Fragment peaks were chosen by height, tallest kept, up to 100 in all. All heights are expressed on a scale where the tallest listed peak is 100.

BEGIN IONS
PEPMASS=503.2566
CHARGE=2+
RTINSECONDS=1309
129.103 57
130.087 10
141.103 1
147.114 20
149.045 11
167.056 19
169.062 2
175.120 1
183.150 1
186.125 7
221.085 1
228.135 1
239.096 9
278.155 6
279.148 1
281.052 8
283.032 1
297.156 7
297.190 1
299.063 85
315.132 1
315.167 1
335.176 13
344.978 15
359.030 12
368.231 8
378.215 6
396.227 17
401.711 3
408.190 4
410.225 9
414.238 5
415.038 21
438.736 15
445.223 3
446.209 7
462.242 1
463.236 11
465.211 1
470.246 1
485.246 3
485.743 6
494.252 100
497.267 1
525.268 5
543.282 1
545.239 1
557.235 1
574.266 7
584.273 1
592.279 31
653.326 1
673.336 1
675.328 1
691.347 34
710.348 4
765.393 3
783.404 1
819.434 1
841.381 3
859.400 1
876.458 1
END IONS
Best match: EGKVEQGMK (99%)
Modifications: none; Calculated monoisotopic mass: 1004.4961 Da; Error: +2.5 ppm; Taxon: Homo sapiens; Precursor neutral mass: 1004.499 Da
Identified fragments: 129.103 (y1-H2O); 130.087 (y1-NH3); 147.114 (y1); 169.062 (b2-H2O); 186.125 (int(GK)); 278.155 (y2); 297.156 (b3-H2O); 315.132 (int(EQG)); 315.167 (b3); 335.176 (y3); 396.227 (b4-H2O); 401.711 (y7-NH3²⁺); 410.225 (y7²⁺); 414.238 (b4); 438.736 (y8²⁺); 445.223 (y4-H2O); 446.209 (y4-NH3); 463.236 (y4); 494.252 (parent-H2O²⁺); 525.268 (b5-H2O); 543.282 (b5); 574.266 (y5-H2O); 592.279 (y5); 653.326 (b6-H2O); 673.336 (y6-H2O); 691.347 (y6); 710.348 (b7-H2O); 859.400 (b8); 876.458 (y8)

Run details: Species of origin: Homo sapiens. Fragmented using HCD.